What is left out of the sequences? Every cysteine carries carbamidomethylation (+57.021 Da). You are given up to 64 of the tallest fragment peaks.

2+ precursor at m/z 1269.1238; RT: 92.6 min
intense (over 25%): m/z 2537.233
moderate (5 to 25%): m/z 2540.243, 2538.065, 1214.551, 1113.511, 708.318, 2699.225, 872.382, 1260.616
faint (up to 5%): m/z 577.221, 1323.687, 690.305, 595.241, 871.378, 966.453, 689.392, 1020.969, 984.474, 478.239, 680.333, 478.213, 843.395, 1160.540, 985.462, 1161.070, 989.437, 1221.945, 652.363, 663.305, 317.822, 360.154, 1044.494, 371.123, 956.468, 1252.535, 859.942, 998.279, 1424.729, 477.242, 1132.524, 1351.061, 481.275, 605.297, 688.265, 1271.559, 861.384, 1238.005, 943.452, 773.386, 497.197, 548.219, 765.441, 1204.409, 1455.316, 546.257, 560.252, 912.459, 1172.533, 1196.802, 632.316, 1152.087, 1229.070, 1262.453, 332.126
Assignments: {"y6": 652.363, "y7 +L": 765.441, "y12": 1323.687, "y13 +T": 1424.729, "y21++": 1161.070, "b6": 595.241, "b7 +I": 708.318, "b8 +Y": 871.378, "b9 +L": 984.474, "b10 +E": 1113.511, "b11 +T": 1214.551, "y11-NH3++": 605.297, "y21-H2O++": 1152.087, "b6-H2O": 577.221, "b7-H2O": 690.305, "b9-H2O": 966.453, "a9": 956.468, "prec-NH3++": 1260.616, "prec": 2537.233}
Proposed sequence: TDGSYAIYLETPSSTWLTAYVAK
Estimated confidence: probable
Chemical formula: C117H173N25O38; Calculated mass: 2536.2373 Da; Precursor mass error: -1.7 ppm; Cleavages seen: 9 of 22; Observed mass: 2536.233 Da; Order taken from the database: T1-D2, G3-A6, P12-W16, T18-K23

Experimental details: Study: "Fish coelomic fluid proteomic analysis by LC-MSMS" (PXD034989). Cleaved with trypsin. Which instrument? timsTOF Pro.